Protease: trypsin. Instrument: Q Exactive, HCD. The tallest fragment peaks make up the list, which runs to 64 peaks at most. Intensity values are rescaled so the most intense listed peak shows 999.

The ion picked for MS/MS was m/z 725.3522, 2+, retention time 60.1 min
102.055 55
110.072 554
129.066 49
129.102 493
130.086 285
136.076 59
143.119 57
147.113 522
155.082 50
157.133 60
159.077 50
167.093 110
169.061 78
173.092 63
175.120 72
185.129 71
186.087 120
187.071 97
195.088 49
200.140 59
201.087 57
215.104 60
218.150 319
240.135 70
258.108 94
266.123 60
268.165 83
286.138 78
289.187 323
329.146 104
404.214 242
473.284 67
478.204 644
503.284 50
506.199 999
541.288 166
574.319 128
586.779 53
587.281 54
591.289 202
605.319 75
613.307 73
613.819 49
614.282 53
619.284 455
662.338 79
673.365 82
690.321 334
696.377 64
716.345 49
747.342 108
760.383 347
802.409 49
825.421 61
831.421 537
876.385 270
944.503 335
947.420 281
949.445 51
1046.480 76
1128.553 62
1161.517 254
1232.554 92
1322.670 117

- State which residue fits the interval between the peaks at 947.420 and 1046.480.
  For a gap of 99.060, the match is valine (V), with residue mass 99.068.

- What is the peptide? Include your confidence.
  - [Gln->pyro-Glu]-QEAGHLAGEAVDAAK, near certain, 99%

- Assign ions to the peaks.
  102.055 is imm. E, 110.072 is imm. H, 129.066 is internal AG, 129.102 is y1-H2O, 130.086 is y1-NH3, 147.113 is y1, 157.133 is internal LA-CO, 159.077 is internal GE-CO, 167.093 is internal GH-CO, 169.061 is internal GE-H2O, 173.092 is internal EA-CO, 185.129 is internal LA, 187.071 is internal GE, 195.088 is internal GH, 200.140 is y2-H2O, 201.087 is internal EA, 215.104 is internal VD, 218.150 is y2, 258.108 is internal EAG, 266.123 is internal AGH, 286.138 is internal AVD, 289.187 is y3, 329.146 is internal AGEA, 404.214 is y4, 478.204 is a5, 503.284 is y5, 506.199 is b5, 541.288 is y11^2, 574.319 is y6, 591.289 is a6, 605.319 is y13^2, 619.284 is b6, 690.321 is b7, 716.345 is p-H2O^2, 747.342 is b8, 760.383 is y8, 831.421 is y9, 876.385 is b9, 944.503 is y10, 947.420 is b10, 1046.480 is b11, 1161.517 is b12, 1232.554 is b13

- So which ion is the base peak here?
  Peak m/z 506.199 -> b5: the first 5 residues (QEAGH), charge 1+.

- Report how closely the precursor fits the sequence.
  Calculated m/z 725.3521 implies an error of +0.2 ppm.

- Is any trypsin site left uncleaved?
  Zero.

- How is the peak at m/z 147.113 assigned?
  The ion observed at m/z 147.113 is y1. It represents the last residue (K), charge 1+.